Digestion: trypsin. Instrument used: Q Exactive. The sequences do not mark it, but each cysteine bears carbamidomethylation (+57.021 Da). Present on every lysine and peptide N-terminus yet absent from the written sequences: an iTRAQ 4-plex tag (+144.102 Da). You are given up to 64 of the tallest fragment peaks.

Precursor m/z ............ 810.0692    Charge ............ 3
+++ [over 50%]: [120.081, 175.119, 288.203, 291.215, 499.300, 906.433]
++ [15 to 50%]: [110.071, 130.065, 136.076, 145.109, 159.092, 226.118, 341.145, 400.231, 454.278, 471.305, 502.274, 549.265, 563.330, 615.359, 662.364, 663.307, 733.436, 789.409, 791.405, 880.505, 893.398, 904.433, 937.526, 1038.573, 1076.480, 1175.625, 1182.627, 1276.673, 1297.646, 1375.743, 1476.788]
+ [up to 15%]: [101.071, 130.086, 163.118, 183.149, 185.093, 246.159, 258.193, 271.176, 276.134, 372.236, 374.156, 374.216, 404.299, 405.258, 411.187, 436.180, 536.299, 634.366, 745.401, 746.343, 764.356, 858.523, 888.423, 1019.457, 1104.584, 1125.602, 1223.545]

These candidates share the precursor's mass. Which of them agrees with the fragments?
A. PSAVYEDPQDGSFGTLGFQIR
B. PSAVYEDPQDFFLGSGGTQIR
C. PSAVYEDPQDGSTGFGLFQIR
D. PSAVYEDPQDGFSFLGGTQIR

The answer is C. Matched b and y ions: 13 for A, 9 for B, 15 for C and 10 for D.

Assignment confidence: near certain, 99%
Ions assigned:
b7	906.433
y2	288.203
b4	499.300
immonium F	120.081
y1	175.119
immonium Y	136.076
y6	733.436
y8	937.526
b3	400.231
intact tag	145.109
int DPQ	341.145
b5	662.364
b6	791.405
int PQ	226.118
y11	1182.627
y4	563.330
y12	1297.646
y7	880.505
a4	471.305
y9	1038.573
a3	372.236
y10	1125.602
a5	634.366
immonium Q	101.071
y2-NH3	271.176
int FQ	276.134
b7-H2O	888.423